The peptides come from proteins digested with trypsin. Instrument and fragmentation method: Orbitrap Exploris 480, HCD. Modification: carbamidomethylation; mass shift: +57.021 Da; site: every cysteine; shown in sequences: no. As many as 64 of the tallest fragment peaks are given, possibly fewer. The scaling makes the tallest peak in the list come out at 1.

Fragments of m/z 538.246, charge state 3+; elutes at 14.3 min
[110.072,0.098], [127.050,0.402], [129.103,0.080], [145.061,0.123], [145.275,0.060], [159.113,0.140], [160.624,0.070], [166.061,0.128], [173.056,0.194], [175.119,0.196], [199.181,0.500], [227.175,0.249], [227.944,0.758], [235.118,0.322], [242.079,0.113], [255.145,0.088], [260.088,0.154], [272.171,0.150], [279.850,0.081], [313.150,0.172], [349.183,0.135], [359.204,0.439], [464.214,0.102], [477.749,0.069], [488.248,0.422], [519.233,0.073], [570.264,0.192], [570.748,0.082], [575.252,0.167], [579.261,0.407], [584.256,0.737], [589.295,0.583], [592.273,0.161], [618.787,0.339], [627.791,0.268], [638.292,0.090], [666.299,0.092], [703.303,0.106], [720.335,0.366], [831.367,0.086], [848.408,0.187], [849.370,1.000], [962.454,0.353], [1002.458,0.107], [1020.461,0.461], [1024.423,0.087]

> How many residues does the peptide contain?
Residues: 16.

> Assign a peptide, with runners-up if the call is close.
GDSVPHGTGSETESPR
Match probability: 0.99

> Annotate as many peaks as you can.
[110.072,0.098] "imm(H)", [127.050,0.402] "?", [129.103,0.080] "?", [145.061,0.123] "a2", [145.275,0.060] "?", [159.113,0.140] "?", [160.624,0.070] "?", [166.061,0.128] "?", [173.056,0.194] "b2", [175.119,0.196] "y1", [199.181,0.500] "?", [227.175,0.249] "?", [227.944,0.758] "?", [235.118,0.322] "int. PH", [242.079,0.113] "b3-18", [255.145,0.088] "y2-17", [260.088,0.154] "b3", [272.171,0.150] "y2", [279.850,0.081] "?", [313.150,0.172] "?", [349.183,0.135] "?", [359.204,0.439] "y3", [464.214,0.102] "?", [477.749,0.069] "?", [488.248,0.422] "y4", [519.233,0.073] "?", [570.264,0.192] "y11-18^2", [570.748,0.082] "y11-17^2", [575.252,0.167] "?", [579.261,0.407] "y11^2", [584.256,0.737] "?", [589.295,0.583] "y5", [592.273,0.161] "?", [618.787,0.339] "y12-18^2", [627.791,0.268] "y12^2", [638.292,0.090] "?", [666.299,0.092] "?", [703.303,0.106] "?", [720.335,0.366] "?", [831.367,0.086] "?", [848.408,0.187] "?", [849.370,1.000] "?", [962.454,0.353] "?", [1002.458,0.107] "y10-18", [1020.461,0.461] "y10", [1024.423,0.087] "?"

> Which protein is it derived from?
Fibrinogen alpha chain (Fga, A0AAX6Q9Q5, Heterocephalus glaber), residues 270 to 285 (not unique: other genes encoding it, 1).

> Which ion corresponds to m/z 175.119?
mz=175.119; ion=y1; description=the last residue (R), charge 1+

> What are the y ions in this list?
y1, y2, y3, y4, y5, y10, y11 and y12.

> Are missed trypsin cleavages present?
No.